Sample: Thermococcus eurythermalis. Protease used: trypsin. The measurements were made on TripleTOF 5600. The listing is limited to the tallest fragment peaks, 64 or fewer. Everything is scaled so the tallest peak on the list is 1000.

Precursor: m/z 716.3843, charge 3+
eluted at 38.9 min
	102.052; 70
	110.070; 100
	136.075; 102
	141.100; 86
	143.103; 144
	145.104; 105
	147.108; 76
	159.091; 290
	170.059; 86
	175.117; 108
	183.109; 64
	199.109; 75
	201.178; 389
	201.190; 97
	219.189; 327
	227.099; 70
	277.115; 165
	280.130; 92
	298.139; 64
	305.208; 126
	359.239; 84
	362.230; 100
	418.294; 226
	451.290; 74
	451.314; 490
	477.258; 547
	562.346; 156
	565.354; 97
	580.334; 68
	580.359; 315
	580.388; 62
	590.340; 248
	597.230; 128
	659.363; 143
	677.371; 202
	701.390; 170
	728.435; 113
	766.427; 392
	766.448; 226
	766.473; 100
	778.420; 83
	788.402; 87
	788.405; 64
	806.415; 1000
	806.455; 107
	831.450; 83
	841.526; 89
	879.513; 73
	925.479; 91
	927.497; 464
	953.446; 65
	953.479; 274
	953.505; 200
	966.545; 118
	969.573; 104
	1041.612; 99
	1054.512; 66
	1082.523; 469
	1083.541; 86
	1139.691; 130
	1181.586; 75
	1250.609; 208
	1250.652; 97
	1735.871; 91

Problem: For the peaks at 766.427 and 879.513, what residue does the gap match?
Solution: The spacing of 113.086 matches leucine or isoleucine (L/I), whose residue mass is 113.084.

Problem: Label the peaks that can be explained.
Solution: imm. W 159.091, int. EF 277.115, tag ion 305.208, b1 362.230, y1 451.314, b2 477.258, a3 562.346, y2 580.359, b3 590.340, b4-H2O 659.363, b4 677.371, y3 766.427, a5 778.420, b5-H2O 788.405, b5 806.415, y4 879.513, b6 953.479, y5 966.545, b7 1082.523, b8 1181.586, b9-H2O 1250.609

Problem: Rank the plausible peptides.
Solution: [iTRAQ8plex]-GDLSEFEVSIWEK[iTRAQ8plex]
Confidence: almost certain